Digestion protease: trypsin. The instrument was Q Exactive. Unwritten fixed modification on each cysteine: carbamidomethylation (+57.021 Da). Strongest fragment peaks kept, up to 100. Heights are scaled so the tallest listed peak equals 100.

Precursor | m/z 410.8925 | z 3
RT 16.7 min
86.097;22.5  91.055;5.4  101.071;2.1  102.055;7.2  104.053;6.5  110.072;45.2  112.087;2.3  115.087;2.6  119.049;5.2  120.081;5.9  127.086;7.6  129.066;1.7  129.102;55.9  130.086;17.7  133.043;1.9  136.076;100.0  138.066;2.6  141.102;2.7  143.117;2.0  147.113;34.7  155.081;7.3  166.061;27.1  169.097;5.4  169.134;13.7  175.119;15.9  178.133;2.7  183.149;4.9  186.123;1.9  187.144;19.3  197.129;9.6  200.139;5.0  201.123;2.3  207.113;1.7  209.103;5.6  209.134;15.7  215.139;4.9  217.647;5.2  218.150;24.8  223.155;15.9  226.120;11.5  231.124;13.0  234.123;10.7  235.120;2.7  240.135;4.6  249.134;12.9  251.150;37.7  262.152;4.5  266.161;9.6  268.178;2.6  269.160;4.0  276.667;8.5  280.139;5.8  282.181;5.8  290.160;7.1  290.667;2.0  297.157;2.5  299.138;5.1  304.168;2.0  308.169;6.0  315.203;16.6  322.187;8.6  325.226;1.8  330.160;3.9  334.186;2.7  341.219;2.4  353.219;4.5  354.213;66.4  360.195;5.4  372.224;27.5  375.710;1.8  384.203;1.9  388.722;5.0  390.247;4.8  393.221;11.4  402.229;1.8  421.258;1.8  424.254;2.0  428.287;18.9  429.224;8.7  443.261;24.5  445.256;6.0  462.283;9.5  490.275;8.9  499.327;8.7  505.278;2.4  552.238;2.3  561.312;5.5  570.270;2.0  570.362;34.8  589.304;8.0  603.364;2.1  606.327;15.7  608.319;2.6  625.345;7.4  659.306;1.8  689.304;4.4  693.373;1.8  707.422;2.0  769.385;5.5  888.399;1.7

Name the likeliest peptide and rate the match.
KHPVYYAGPAK (near certain)

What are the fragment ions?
[(147.113, "y(1) +K"), (218.150, "y(2) +A"), (315.203, "y(3) +P"), (372.224, "y(4) +G"), (443.261, "y(5) +A"), (606.327, "y(6) +Y"), (769.385, "y(7) +Y"), (266.161, "b(2) +KH"), (462.283, "b(4) +PV"), (625.345, "b(5) +Y"), (129.102, "y(1)-H2O"), (130.086, "y(1)-NH3"), (200.139, "y(2)-H2O"), (201.123, "y(2)-NH3"), (354.213, "y(4)-H2O"), (589.304, "y(6)-NH3"), (249.134, "b(2)-NH3"), (445.256, "b(4)-NH3"), (608.319, "b(5)-NH3"), (304.168, "b(5)-H2O++"), (226.120, "internal AGP"), (297.157, "internal AGPA"), (334.186, "internal HPV"), (360.195, "internal PVY"), (110.072, "imm(H)"), (136.076, "imm(Y)")]

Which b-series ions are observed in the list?
b2, b4 and b5.

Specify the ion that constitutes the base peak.
At m/z 136.076: imm(Y), corresponding to the immonium ion of tyrosine.

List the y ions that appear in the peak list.
y1, y2, y3, y4, y5, y6 and y7.

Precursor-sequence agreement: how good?
Referenced to the computed m/z of 410.8925, the error is 0.0 ppm.